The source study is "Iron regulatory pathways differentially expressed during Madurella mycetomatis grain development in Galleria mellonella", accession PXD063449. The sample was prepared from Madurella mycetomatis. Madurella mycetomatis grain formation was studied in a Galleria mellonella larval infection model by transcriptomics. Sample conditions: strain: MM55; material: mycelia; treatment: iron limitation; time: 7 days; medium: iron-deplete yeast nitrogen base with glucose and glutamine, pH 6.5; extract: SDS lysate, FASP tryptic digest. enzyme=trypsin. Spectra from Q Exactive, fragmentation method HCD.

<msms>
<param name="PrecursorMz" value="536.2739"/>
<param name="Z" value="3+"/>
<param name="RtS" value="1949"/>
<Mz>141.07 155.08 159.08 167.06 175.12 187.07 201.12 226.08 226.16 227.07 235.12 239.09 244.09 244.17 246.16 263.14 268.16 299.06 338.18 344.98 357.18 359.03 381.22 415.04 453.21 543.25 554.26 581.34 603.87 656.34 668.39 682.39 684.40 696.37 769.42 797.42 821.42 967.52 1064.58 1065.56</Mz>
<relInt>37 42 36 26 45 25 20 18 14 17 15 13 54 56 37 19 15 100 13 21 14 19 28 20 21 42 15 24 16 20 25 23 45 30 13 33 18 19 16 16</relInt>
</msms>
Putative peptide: GEQDIPGLTDTVHPK
Posterior probability: 99%
PTMs: none; Molecular formula: C69H111N19O25; Theoretical neutral mass: 1605.7999 Da; Matched intensity: 32%; Cleavages seen: 8 of 14; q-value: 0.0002; Protein: 40S ribosomal protein S6 (MMYC01_200757, A0A175WH16); Residues: 116-130; Species: Madurella mycetomatis; Neutral mass: 1605.800 Da; Peptide ends: one end was not made by the enzyme; Residues whose order the peaks leave open: G1-E2, Q3-I5, G7-L8, T11-V12, P14-K15
Annotated peaks: 244.17 (y2), 381.22 (y3), 581.34 (y5), 696.37 (y6), 797.42 (y7), 967.52 (y9), 1064.58 (y10), 187.07 (b2), 226.16 (y2-H2O), 159.08 (a2), 268.16 (int. IPG), 338.18 (int. TVH), 357.18 (int. QDI), 453.21 (int. DTVH)